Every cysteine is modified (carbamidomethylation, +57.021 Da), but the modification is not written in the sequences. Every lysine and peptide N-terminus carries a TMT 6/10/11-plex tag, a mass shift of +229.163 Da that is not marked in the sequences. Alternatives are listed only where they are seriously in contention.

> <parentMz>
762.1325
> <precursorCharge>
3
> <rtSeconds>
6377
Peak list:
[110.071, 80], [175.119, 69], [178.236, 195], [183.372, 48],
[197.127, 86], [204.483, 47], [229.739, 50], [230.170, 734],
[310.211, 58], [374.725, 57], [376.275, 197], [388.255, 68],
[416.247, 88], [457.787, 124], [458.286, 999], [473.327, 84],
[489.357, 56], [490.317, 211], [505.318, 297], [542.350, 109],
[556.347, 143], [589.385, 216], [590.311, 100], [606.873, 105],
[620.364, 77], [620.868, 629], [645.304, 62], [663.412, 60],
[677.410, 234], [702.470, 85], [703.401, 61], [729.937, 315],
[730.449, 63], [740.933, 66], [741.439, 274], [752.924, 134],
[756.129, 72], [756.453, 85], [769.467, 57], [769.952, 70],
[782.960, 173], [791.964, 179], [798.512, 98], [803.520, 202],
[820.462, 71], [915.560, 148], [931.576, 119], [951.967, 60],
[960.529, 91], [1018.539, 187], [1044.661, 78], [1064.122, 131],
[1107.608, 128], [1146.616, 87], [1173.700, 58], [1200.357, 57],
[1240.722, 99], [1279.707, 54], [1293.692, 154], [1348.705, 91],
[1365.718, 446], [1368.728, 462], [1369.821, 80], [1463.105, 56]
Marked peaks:
  197.127 int. PV
  230.170 intact tag
  376.275 y_1+
  458.286 b_4++
  490.317 y_2+
  556.347 b_6++
  589.385 y_3+
  620.868 b_7++
  677.410 b_8++
  702.470 y_4+
  741.439 b_9++
  756.129 precursor-H2O+++
  756.453 precursor-NH3+++
  782.960 b_10-H2O++
  791.964 b_10++
  803.520 y_5+
  915.560 b_4+
  931.576 y_6+
  1044.661 y_7+
  1173.700 y_8+
  1240.722 b_7+
  1369.821 y_10+
Proposed peptides: {"NVKDPVEIQTLVNK": "confident, 99%"}
PTMs: only the fixed ones | Molecular formula: C94[13C]12H181N22[15N]3O29 | Error: -0.6 ppm | Cleavages seen: 9 of 13 | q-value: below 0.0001 | Source protein: Complex 1 LYR protein domain-containing protein (LYRM4, A0ABI7XZ97) | Location: 45-58 | Organism: Felis catus | Measured neutral mass: 2283.376 Da | Stretches of unproven order: N1-D4, P5-V6

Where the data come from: Species of origin: Felis catus. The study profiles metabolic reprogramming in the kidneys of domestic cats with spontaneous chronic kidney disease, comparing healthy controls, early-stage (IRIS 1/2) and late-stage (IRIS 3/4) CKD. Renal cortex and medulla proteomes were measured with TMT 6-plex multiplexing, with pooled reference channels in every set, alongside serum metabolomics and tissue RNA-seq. Sample details: material: kidney medulla. Proteolysis was carried out with trypsin. Measured on Orbitrap Fusion Lumos.